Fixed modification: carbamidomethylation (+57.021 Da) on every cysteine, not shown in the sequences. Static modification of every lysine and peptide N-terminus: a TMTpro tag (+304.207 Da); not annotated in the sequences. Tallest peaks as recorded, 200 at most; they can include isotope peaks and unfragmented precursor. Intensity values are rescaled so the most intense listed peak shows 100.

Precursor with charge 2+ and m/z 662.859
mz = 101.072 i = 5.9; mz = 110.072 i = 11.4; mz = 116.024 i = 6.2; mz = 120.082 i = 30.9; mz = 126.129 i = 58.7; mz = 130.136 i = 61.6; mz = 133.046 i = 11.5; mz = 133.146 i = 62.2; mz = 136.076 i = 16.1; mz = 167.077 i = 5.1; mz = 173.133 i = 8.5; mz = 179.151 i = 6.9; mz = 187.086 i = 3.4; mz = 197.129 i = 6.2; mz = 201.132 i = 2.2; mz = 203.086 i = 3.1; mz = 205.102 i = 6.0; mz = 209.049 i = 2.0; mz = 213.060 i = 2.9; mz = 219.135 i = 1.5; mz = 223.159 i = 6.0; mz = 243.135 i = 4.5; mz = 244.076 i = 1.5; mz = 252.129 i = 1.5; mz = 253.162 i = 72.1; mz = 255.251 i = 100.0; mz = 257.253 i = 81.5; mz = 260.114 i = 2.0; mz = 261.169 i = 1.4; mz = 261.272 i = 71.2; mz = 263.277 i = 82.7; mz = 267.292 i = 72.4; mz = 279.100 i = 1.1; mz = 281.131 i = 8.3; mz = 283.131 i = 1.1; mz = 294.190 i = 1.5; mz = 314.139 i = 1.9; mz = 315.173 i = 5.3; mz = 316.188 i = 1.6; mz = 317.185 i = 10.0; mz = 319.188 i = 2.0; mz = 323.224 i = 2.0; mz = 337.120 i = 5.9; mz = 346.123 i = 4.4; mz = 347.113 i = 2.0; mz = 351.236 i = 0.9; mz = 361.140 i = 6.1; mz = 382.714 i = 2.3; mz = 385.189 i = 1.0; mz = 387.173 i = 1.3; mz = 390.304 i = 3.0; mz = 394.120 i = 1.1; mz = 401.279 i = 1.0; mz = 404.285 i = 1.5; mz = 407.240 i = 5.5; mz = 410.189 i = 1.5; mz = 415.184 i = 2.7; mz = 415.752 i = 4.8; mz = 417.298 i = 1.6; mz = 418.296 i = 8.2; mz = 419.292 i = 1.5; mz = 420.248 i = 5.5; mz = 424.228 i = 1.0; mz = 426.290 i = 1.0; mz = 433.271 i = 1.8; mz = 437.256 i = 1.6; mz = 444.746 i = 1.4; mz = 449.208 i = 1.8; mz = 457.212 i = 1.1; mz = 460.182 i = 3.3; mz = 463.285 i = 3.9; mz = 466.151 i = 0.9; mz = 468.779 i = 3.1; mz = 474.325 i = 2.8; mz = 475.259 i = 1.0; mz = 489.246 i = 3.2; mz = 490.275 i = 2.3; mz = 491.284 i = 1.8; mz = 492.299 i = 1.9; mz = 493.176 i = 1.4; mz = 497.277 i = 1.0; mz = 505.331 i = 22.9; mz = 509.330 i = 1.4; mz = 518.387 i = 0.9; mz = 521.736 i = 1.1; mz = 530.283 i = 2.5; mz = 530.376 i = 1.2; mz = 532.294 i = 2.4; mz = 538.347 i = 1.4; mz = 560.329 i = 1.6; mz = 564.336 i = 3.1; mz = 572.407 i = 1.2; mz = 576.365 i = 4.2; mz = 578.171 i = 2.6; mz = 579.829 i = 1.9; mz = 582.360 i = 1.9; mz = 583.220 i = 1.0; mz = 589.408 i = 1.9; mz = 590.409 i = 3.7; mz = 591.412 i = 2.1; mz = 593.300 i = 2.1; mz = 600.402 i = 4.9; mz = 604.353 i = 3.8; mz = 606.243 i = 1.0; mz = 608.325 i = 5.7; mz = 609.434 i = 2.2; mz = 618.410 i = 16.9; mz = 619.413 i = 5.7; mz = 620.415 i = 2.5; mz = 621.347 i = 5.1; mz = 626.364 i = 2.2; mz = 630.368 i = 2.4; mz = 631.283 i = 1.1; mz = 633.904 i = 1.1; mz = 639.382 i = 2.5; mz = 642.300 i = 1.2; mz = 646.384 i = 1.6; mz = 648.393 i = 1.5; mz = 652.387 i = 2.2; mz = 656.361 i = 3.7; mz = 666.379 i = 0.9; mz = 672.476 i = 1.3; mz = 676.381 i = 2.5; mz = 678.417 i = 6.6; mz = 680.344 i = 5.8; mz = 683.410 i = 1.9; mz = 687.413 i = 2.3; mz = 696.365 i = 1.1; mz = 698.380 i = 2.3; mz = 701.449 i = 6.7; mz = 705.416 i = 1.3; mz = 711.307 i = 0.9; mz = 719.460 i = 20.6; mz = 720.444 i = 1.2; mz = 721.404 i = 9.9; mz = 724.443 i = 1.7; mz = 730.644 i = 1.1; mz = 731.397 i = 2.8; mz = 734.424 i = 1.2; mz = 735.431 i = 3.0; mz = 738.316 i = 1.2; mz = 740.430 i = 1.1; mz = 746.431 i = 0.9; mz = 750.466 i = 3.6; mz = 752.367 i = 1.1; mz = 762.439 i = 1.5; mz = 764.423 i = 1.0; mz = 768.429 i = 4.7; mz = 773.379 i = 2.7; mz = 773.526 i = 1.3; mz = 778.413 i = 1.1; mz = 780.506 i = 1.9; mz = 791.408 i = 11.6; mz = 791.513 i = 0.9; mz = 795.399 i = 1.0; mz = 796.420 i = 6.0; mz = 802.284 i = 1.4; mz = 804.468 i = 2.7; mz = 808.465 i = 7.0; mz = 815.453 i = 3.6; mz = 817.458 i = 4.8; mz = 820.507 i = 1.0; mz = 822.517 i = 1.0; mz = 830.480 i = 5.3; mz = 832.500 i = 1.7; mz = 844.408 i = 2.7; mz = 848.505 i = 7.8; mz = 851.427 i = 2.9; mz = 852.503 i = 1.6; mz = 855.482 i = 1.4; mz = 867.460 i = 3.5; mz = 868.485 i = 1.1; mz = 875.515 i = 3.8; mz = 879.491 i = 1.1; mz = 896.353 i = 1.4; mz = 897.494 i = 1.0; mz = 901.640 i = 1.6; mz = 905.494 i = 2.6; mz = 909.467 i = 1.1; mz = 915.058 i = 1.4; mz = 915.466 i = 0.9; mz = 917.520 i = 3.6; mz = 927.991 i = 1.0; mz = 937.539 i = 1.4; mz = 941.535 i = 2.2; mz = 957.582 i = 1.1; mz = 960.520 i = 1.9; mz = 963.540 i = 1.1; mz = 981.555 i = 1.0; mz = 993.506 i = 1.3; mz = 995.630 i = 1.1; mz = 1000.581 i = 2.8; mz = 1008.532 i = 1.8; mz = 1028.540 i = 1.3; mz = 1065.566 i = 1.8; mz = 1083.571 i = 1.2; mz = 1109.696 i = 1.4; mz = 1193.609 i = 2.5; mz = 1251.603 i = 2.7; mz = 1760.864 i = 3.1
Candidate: ISITECGQL
How sure: very likely, 90%
Alternatives: none close
Elemental formula: C50[13C]7H98N12[15N]2O19S
Matched intensity: 25%
Bonds covered: 8 of 8
Residues the ladder does not order: none
Ions assigned:
317.185: y3 +GQL
606.243: y5 +EC
418.296: b1 +I
505.331: b2 +S
618.410: b3 +I
719.460: b4 +T
848.505: b5 +E
1008.532: b6 +C
1065.566: b7 +G
1193.609: b8 +Q
243.135: y2-17
460.182: y4-17
600.402: b3-18
701.449: b4-18
830.480: b5-18
390.304: a1
590.409: a3
820.507: a5
101.072: imm. Q
126.129: tag reporter
130.136: tag reporter
133.146: tag reporter
591.412: a3 isotope
619.413: b3 isotope
620.415: b3 2nd isotope

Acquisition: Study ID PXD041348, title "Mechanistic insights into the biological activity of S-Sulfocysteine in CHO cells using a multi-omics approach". Derived from Cricetulus griseus. The protease here was trypsin. Instrument used: timsTOF Pro.